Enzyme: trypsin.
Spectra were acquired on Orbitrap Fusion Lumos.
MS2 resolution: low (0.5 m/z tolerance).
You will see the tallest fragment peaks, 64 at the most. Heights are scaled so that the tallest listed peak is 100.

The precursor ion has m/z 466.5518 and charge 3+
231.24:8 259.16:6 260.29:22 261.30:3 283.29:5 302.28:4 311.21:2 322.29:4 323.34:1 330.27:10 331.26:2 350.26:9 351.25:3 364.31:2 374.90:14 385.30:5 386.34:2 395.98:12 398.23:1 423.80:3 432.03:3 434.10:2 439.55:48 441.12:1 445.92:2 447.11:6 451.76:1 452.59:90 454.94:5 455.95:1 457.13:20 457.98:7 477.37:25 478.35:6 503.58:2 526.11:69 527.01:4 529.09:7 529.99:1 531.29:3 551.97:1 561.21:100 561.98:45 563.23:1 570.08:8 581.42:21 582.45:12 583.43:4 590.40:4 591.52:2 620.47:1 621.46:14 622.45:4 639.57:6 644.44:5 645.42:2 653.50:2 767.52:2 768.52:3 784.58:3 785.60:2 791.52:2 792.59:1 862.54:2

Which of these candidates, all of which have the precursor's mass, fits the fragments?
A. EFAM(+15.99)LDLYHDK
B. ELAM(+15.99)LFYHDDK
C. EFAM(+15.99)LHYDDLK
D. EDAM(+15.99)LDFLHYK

Candidate C.

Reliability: 0.99
Explained peaks:
* 259.16 = b2-H2O
* 260.29 = y2
* 330.27 = b3-H2O
* 374.90 = y9 3+ or y3
* 395.98 = y6 2+
* 452.59 = y7 2+
* 454.94 = b7 2+
* 477.37 = b4-H2O
* 478.35 = b4-H2O 13C
* 526.11 = y8 2+
* 561.21 = y9 2+